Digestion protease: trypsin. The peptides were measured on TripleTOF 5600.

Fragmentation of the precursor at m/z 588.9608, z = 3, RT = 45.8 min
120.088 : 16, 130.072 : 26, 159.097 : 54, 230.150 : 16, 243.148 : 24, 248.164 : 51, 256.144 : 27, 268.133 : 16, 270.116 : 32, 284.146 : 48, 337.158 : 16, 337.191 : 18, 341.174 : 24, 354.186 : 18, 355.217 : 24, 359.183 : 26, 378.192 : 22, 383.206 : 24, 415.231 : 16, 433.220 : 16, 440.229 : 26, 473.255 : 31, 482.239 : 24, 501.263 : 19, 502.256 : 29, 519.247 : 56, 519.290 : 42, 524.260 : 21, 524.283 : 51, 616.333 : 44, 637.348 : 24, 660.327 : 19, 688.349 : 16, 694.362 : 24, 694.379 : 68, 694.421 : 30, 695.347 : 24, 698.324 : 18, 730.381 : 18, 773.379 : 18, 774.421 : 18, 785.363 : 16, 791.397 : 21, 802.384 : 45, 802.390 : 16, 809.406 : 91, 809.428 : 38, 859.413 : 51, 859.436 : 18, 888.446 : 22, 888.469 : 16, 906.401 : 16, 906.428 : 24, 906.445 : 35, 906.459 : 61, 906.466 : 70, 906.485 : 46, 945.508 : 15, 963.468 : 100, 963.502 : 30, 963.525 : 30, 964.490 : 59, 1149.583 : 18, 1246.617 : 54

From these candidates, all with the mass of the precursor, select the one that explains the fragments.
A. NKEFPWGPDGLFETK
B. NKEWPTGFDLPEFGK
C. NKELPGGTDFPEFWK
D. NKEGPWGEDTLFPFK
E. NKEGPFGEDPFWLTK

A - NKEFPWGPDGLFETK. Ion types: b and y; matched: 15 for A, 1 for B, 1 for C, 1 for D and 6 for E.

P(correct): 99%
What each peak is: 248.164 y2 +TK, 524.260 y4 +FE, 637.348 y5 +L, 694.379 y6 +G, 809.406 y7 +D, 906.459 y8 +P, 963.468 y9 +G, 482.239 y9++, 1149.583 y10 +W, 1246.617 y11 +P, 243.148 b2 +NK, 519.247 b4 +EF, 616.333 b5 +P, 802.390 b6 +W, 859.413 b7 +G, 230.150 y2-H2O, 359.183 y3-H2O, 791.397 y7-H2O, 888.446 y8-H2O, 473.255 y9-H2O++, 688.349 y12-H2O++, 354.186 b3-H2O, 501.263 b4-H2O, 785.363 b6-NH3